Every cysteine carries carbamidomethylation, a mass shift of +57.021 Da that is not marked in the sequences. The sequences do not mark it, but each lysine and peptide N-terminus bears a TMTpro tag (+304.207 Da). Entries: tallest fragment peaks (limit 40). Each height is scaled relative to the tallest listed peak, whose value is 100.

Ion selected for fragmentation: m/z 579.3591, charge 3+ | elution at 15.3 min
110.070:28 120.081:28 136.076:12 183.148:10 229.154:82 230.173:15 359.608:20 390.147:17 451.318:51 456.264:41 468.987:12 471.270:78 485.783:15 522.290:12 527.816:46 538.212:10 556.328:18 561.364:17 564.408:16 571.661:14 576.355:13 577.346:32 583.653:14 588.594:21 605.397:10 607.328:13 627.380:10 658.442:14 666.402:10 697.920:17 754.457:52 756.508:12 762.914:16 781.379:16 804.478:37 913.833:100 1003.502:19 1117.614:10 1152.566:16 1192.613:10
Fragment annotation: 229.15 is y2 | 804.48 is b5 | 471.27 is b6++ | 527.82 is b7++ | 577.35 is b8++ | 697.92 is b10++ | 754.46 is b11++ | 110.07 is Imm-H
Possible identities:
* EVLASHLVQLIPI (prob. 0.98)
PTMs: only the fixed ones; Elemental formula: C75[13C]7H139N17[15N]2O21; Monoisotopic mass: 1735.0568 Da; Mass error: -0.8 ppm; Bond coverage: 6 of 12; Source protein: Transportin-2 (TNPO2, O14787); Organism: Homo sapiens

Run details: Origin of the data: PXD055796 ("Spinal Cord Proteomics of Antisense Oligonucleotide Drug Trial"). Taxon: Homo sapiens. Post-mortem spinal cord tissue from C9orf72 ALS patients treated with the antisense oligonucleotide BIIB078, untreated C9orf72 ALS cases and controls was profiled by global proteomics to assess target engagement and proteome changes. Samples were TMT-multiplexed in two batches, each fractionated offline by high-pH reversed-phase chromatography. Conditions of this sample: run type: fraction series; material: spinal cord tissue; extract: high-pH reversed-phase peptide fraction; fraction: 28. For digestion, trypsin was used. Instrument: Orbitrap Astral; fragmentation: HCD.